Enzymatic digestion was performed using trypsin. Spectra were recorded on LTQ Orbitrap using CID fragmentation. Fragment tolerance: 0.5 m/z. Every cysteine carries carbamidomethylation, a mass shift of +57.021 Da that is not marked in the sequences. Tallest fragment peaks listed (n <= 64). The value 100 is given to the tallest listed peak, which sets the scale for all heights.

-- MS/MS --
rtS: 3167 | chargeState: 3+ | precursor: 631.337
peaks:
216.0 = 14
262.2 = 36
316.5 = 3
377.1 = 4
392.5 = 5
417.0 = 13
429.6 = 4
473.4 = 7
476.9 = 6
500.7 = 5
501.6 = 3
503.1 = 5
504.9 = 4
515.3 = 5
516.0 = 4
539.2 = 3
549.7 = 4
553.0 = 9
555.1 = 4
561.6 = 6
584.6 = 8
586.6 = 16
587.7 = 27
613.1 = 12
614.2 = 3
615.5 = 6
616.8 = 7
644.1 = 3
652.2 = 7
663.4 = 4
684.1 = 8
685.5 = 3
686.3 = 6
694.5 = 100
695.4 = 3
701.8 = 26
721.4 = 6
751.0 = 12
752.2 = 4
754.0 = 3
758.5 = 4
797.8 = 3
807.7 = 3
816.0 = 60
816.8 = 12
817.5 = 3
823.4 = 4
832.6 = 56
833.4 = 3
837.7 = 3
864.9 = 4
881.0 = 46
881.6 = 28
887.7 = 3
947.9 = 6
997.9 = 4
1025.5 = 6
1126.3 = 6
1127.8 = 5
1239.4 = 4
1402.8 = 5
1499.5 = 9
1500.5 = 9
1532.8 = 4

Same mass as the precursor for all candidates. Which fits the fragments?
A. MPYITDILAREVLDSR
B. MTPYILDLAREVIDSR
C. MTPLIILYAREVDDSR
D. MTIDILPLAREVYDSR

A, that is, MPYITDILAREVLDSR. Tally of matched b and y ions: 20 for A, 12 for B, 7 for C and 6 for D.

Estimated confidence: 0.99
Peak annotations: 262.2 y2 | 377.1 y3 | 586.6 y10^2 | 587.7 b10^2 or y15^3 | 694.5 y12^2 | 701.8 b12^2 | 721.4 b6 | 751.0 y13^2 | 758.5 b13^2 | 816.0 b14^2 | 832.6 y14^2 | 881.0 y15^2 | 1402.8 b12